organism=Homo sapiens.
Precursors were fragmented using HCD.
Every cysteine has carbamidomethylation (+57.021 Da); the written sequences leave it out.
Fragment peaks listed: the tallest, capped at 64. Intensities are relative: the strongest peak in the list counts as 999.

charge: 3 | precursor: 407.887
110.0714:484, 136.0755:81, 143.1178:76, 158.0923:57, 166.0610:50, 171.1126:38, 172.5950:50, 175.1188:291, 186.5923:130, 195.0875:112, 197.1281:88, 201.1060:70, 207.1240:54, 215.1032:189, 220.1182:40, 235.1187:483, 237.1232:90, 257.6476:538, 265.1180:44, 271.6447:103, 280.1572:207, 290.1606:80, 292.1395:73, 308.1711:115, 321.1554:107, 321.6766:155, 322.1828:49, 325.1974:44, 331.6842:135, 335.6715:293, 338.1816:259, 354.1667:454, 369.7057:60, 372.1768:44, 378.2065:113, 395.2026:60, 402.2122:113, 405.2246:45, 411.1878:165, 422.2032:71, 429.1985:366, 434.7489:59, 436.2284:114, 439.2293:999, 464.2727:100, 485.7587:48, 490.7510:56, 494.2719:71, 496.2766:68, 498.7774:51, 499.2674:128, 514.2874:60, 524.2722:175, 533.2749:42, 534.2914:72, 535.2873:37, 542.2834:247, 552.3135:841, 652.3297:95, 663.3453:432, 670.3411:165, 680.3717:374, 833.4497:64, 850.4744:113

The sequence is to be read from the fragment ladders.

A precursor at m/z 407.887 with charge 3+ means a neutral mass of 1220.639 Da.

The y ions, taken from the C-terminus, build up from water plus a proton (19.018):
y1 175.1188: +156.1010 = R
y2 338.1816: +163.0628 = Y
y3 439.2293: +101.0477 = T
y4 552.3135: +113.0842 = L/I
y5 680.3717: +128.0582 = Q
y7 850.4744: +170.1027 = possibly A + V, or G + L/I (order not shown)
From the last y ion up to MH+: 371.17 = an open gap

b series | from N-terminus | start H+ (1.007):
b2 235.1187: +234.1114 = possibly A + Y, or F + S, or H + P (order not shown)
b3 372.1768: +137.0581 = H
b4 429.1985: +57.0217 = G
b5 542.2834: +113.0849 = L/I
b6 670.3411: +128.0577 = Q

Putting the steps together: [gap 234.1114]HGLQLTYR. This is not a full sequence. L = Leu or Ile.

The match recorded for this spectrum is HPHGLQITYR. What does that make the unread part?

234.1114 Da is HP, whose residues add up to 234.112.
Whole peptide: calculated 1220.641 Da, measured 1220.639.

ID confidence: 99%
Interpreted peaks:
mz,ion
439.2293,y3
552.3135,y4
110.0714,imm. H
235.1187,b2
354.1667,b3-H2O
663.3453,y5-NH3
680.3717,y5
429.1985,b4
335.6715,b6^2+
175.1188,y1
338.1816,y2
542.2834,b5
215.1032,b4^2+
524.2722,b9^2+
670.3411,b6
411.1878,b4-H2O
331.6842,y5-H2O^2+
186.5923,b3^2+
308.1711,internal HGL
436.2284,internal HGLQ
850.4744,y7
402.2122,precursor-NH3^3+
195.0875,internal HG
321.1554,y2-NH3
271.6447,b5^2+
652.3297,b6-H2O
237.1232,internal TY-CO
136.0755,imm. Y
143.1178,internal GL-CO
292.1395,internal PHG
494.2719,y8^2+
422.2032,y3-NH3
833.4497,y7-NH3
514.2874,a5
158.0923,y1-NH3
207.1240,a2
485.7587,y8-NH3^2+
405.2246,internal PHGL
265.1180,internal TY
372.1768,b3
220.1182,y3^2+
171.1126,internal GL
535.2873,y4-NH3